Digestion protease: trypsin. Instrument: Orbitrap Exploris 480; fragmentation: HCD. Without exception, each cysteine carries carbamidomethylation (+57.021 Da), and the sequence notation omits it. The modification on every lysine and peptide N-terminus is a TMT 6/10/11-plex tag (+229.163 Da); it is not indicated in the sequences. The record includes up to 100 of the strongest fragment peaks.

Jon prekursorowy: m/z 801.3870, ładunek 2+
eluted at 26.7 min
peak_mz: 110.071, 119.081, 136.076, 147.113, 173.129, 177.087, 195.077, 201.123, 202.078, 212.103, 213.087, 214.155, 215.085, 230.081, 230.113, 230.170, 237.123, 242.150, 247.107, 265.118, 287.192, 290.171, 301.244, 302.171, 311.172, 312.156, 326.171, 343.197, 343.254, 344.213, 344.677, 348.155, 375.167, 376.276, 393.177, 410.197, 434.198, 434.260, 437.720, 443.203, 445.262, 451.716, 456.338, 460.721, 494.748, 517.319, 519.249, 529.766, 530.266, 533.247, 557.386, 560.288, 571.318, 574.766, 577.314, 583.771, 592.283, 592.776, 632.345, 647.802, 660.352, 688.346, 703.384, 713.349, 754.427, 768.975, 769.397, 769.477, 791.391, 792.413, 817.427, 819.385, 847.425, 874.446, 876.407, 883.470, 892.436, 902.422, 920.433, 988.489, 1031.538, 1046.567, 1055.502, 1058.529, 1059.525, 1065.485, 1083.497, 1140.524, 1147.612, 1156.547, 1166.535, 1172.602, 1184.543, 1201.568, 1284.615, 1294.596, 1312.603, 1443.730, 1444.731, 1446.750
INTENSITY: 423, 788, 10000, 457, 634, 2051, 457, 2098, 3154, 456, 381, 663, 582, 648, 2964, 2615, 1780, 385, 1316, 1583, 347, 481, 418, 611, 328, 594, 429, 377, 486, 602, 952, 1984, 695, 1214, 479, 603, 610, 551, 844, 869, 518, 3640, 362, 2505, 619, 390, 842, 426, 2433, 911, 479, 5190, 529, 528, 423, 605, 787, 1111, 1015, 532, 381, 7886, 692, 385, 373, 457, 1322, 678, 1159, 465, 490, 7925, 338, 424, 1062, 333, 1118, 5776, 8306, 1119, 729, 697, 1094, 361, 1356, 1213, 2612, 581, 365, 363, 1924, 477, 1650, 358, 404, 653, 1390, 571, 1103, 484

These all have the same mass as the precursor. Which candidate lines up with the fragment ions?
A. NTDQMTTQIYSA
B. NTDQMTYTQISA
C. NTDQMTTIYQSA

Select B (NTDQMTYTQISA).

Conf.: firm, 99%
Matched peaks: 177.087 = y2, 290.171 = y3, 344.213 = b1, 445.262 = b2, 560.288 = b3, 688.346 = b4, 819.385 = b5, 920.433 = b6, 1083.497 = b7, 1184.543 = b8, 1312.603 = b9, 902.422 = b6-H2O, 1065.485 = b7-H2O, 1166.535 = b8-H2O, 1294.596 = b9-H2O, 660.352 = a4, 791.391 = a5, 892.436 = a6, 1055.502 = a7, 1156.547 = a8, 1284.615 = a9, 173.129 = int(IS-CO), 201.123 = int(IS), 212.103 = int(TQ-H2O), 214.155 = int(QI-CO), 230.113 = int(TQ), 237.123 = int(TY-CO), 242.150 = int(QI), 247.107 = int(TY-H2O), 265.118 = int(TY), 343.197 = int(TQI), 375.167 = int(YTQ-H2O), 393.177 = int(YTQ), 136.076 = Imm-Y, 230.170 = whole tag